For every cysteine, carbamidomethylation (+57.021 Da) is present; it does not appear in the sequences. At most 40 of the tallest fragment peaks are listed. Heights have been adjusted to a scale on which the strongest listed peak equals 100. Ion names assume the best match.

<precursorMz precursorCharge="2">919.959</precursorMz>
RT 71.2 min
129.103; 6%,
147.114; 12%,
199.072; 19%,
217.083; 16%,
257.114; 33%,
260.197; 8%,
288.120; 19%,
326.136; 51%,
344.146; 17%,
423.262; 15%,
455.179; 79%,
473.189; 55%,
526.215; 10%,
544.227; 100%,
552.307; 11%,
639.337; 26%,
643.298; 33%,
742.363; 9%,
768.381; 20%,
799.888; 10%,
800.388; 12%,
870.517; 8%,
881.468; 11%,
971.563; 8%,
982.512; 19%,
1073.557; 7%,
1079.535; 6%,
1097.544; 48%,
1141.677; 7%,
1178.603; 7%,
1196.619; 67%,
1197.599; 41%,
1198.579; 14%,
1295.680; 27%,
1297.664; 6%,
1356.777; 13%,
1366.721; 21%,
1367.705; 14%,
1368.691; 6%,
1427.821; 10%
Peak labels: 129.103 is y1-H2O, 147.114 is y1, 199.072 is SE-H2O internal, 217.083 is SE internal, 257.114 is b2, 260.197 is y2, 288.120 is SEA internal, 326.136 is b3-H2O, 344.146 is b3, 423.262 is y3, 455.179 is b4-H2O, 473.189 is b4, 526.215 is b5-H2O, 544.227 is b5, 552.307 is y4, 639.337 is y5, 643.298 is b6, 742.363 is b7, 768.381 is y6, 881.468 is y7, 982.512 is y8, 1079.535 is y9-H2O, 1097.544 is y9, 1178.603 is y10-H2O, 1196.619 is y10, 1295.680 is y11, 1366.721 is y12
Best match: [+27.9949]-EVSEAVVDTLESEYLK, 90%
PTMs: formylation on the N-terminus; Backbone bonds with an ion: 14 of 15; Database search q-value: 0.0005; Protein's organism: Homo sapiens; Observed mass: 1837.903 Da; Residues the ladder does not order: E1-V2

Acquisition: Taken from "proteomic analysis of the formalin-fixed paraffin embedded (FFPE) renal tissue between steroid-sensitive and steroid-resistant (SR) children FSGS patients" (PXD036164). The sample was obtained from Homo sapiens. The sample: material: kidney biopsy, formalin-fixed paraffin-embedded; clinical group: focal segmental glomerulosclerosis (children). Protease: trypsin. Spectra were recorded on Q Exactive HF using HCD fragmentation.